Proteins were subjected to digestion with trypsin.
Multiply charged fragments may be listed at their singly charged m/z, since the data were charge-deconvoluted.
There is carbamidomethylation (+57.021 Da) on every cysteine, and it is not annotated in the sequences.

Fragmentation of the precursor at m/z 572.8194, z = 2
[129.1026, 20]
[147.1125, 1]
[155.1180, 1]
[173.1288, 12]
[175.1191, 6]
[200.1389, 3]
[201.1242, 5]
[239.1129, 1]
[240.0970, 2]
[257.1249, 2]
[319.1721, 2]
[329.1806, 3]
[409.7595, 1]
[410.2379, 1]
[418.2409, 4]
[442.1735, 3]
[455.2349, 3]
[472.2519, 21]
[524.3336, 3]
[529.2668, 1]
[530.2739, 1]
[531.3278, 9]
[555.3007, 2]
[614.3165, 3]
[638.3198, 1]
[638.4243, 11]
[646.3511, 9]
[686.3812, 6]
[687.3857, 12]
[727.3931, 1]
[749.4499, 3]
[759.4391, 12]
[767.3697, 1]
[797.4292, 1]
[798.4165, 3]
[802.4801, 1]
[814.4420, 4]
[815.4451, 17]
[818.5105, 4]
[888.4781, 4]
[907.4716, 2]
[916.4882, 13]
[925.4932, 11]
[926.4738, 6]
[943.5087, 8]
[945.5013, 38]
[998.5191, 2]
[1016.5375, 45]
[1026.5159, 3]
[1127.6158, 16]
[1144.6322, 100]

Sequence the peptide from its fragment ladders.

Neutral mass 1143.624 Da (precursor m/z 572.8194, 2+).

y series read C-terminus first; origin at water plus a proton (19.018):
y1 175.1191: +156.1013 = R
y3 319.1721: +144.0530 = possibly G + S (order not shown)
y4 418.2409: +99.0688 = V
y5 531.3278: +113.0869 = L/I
y6 646.3511: +115.0233 = D
y7 759.4391: +113.0880 = L/I
y8 888.4781: +129.0390 = E
y9 945.5013: +57.0232 = G
y10 1016.5375: +71.0362 = A
Interval from the last y ion to the full peptide (MH+): 128.09 = K

b ions, from the N-terminus, starting at a proton (1.007):
b2 200.1389: +199.1316 = possibly A + K (order not shown)
b ion 614.3165: +414.1776 = a gap (residues unknown)
b ion 727.3931: +113.0766 = L/I

That gives KAGELDLV[144.0530]R; these steps do not settle the rest. Each L may be isoleucine.

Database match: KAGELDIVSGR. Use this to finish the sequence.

144.0530 Da is SG, whose residues add up to 144.053.
The peptide's calculated mass is 1143.625 Da.

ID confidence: very high
Assignments: 175.12: y(1), 200.14: b(2), 319.17: y(3), 418.24: y(4), 531.33: y(5), 614.32: b(6), 646.35: y(6), 727.39: b(7), 759.44: y(7), 888.48: y(8), 945.50: y(9), 998.52: y(10)-H2O, 1016.54: y(10), 1144.63: precursor